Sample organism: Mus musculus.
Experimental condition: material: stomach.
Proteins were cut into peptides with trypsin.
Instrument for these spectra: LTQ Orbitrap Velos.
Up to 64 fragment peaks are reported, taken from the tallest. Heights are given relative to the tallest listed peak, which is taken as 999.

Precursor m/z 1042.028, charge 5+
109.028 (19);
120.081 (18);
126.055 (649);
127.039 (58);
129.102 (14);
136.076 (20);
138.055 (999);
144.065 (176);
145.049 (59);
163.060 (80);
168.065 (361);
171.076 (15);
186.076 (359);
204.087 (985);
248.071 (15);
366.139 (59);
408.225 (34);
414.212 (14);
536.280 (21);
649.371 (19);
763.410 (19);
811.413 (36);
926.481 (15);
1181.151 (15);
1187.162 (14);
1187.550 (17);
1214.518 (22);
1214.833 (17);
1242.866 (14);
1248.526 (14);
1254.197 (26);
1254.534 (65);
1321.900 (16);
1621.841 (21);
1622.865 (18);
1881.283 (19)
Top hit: SC[Carbamidomethyl]QDINEC[Carbamidomethyl]EHRNHTC[Carbamidomethyl]TSLQTC[Carbamidomethyl]YNLQGGFK with an N-glycan of about 1648 Da, composition not settled, taking the precursor as the M+1 isotope peak, probability 0.90
Neutral mass: 5205.104 Da
Ions assigned:
109.028 (19) (n/a);
120.081 (18) (Imm-F);
126.055 (649) (n/a);
127.039 (58) (n/a);
129.102 (14) (y1-H2O);
136.076 (20) (Imm-Y);
138.055 (999) (oxonium HexNAc fragment);
144.065 (176) (oxonium HexNAc fragment);
145.049 (59) (n/a);
163.060 (80) (n/a);
168.065 (361) (oxonium HexNAc-2H2O);
171.076 (15) (n/a);
186.076 (359) (oxonium HexNAc-H2O);
204.087 (985) (oxonium HexNAc);
248.071 (15) (b2);
366.139 (59) (oxonium HexHexNAc);
408.225 (34) (y4);
414.212 (14) (n/a);
536.280 (21) (y5);
649.371 (19) (y6);
763.410 (19) (y7);
811.413 (36) (n/a);
926.481 (15) (y8);
1181.151 (15) (n/a);
1187.162 (14) (n/a);
1187.550 (17) (y10);
1214.518 (22) (n/a);
1214.833 (17) (n/a);
1242.866 (14) (n/a);
1248.526 (14) (n/a);
1254.197 (26) (Y1 3+);
1254.534 (65) (Y1 3+ 13C);
1321.900 (16) (Y2 3+);
1621.841 (21) (n/a);
1622.865 (18) (n/a);
1881.283 (19) (n/a)